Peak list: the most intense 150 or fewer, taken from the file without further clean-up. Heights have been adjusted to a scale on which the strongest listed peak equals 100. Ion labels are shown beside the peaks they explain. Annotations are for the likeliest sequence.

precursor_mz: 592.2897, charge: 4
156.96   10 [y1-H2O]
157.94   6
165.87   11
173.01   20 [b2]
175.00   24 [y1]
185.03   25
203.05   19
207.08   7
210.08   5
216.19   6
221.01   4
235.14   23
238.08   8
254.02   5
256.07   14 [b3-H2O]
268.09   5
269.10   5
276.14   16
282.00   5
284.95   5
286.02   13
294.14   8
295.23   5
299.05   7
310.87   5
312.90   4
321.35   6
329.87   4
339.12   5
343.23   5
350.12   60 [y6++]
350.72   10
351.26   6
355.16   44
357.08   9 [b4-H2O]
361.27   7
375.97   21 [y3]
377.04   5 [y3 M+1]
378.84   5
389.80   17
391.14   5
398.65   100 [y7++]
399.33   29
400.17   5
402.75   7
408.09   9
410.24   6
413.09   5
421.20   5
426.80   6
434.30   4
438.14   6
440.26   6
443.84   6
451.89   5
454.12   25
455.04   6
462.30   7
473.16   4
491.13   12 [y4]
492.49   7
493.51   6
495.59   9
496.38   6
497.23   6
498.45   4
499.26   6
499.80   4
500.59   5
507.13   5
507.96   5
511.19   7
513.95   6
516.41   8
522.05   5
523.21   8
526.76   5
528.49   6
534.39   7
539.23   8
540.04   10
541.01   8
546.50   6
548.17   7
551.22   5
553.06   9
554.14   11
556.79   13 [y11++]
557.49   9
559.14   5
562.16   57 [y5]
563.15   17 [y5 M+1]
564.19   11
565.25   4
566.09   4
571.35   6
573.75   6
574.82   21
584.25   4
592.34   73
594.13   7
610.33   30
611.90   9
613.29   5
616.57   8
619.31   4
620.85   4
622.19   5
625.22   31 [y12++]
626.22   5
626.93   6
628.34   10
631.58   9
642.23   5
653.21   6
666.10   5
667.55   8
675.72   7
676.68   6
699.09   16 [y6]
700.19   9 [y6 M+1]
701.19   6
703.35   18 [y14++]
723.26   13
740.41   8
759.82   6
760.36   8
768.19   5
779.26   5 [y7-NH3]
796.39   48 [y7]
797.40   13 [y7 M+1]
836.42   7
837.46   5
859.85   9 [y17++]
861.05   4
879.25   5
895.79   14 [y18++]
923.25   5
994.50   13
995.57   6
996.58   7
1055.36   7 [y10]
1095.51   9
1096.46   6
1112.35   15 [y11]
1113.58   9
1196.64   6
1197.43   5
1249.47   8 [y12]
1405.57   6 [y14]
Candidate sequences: {"ATTTTTASLIGVHGSGDPHADNSR": 0.99}
Elemental formula: C96H156N32O38
Monoisotopic mass: 2365.1258 Da
Precursor mass error: +1.6 ppm
Explained intensity: 35%
Cleavages seen: 13 of 23
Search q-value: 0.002
Termini: one end was not made by the enzyme
Stretches of unproven order: A1-T2, S8-I10, G11-V12, S15-D17, N22-S23

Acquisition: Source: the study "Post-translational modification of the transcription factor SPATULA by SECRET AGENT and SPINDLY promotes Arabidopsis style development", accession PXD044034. The biological material was derived from Arabidopsis thaliana. Conditions of this sample: material: inflorescence. Peptides were generated by digestion with trypsin. Instrument: Orbitrap Fusion, HCD. Expect fragment mass errors of up to 0.5 m/z.